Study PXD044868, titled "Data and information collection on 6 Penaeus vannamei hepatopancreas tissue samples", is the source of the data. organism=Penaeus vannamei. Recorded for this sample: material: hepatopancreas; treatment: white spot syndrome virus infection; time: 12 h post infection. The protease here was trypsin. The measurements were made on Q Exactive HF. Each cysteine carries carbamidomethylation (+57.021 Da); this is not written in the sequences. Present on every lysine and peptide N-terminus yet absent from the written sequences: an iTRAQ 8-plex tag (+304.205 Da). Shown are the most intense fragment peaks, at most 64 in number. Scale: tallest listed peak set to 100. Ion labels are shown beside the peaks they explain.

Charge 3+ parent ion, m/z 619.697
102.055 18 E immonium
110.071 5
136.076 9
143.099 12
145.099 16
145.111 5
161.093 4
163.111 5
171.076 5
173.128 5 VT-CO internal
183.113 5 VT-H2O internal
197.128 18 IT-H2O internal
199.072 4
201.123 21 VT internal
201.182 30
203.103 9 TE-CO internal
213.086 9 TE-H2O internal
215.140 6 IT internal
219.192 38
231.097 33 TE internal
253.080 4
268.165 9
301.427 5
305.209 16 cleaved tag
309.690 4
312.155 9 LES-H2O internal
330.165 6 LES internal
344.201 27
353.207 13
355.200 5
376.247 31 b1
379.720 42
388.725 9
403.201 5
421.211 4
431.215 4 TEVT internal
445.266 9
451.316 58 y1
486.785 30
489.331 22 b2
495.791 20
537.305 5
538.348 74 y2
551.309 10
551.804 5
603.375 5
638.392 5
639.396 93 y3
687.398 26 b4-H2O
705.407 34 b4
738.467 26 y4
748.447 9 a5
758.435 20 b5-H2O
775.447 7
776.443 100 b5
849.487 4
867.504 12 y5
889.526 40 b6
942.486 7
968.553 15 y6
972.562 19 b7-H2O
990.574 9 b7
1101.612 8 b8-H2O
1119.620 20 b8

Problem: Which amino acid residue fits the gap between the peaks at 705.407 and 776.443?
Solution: Spacing 71.036 -> alanine (A), residue mass 71.037.

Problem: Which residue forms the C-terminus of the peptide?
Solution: K = lysine.

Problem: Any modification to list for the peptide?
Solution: Negative.

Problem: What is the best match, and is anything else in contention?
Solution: ALESAITEVTSK - confident

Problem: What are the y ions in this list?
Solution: y1, y2, y3, y4, y5 and y6.